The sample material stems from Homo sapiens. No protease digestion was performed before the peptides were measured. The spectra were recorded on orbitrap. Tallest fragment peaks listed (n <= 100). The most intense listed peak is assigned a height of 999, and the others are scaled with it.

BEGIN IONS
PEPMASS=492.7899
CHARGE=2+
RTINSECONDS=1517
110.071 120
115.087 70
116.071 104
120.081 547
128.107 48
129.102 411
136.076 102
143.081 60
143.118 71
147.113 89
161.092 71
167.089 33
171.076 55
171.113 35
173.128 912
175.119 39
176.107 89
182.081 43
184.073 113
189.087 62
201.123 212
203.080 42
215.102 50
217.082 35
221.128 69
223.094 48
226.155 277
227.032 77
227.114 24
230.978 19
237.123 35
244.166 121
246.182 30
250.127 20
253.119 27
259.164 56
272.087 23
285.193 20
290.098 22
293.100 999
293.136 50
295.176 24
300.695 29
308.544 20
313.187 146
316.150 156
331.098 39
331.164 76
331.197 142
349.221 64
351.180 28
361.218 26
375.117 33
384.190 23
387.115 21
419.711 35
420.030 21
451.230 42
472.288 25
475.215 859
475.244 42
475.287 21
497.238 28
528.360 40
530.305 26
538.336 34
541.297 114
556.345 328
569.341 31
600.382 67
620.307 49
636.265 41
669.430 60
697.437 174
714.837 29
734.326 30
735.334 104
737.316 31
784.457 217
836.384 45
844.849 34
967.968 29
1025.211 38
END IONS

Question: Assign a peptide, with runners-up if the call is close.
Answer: TVDLPKSPK
Confidence: 99%

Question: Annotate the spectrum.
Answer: 173.128 a2+; 129.102 y1-H2O+; 556.345 y5+; 226.155 y2-H2O+; 784.457 y7+; 201.123 b2+; 316.150 b3+; 313.187 y3-H2O+; 331.197 y3+; 244.166 y2+; 147.113 y1+; 669.430 y6+; 538.336 y5-H2O+

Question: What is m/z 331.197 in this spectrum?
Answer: The annotation at m/z 331.197 is y3+, which stands for the last 3 residues (SPK), charge 1+.

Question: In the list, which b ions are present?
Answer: b2 and b3.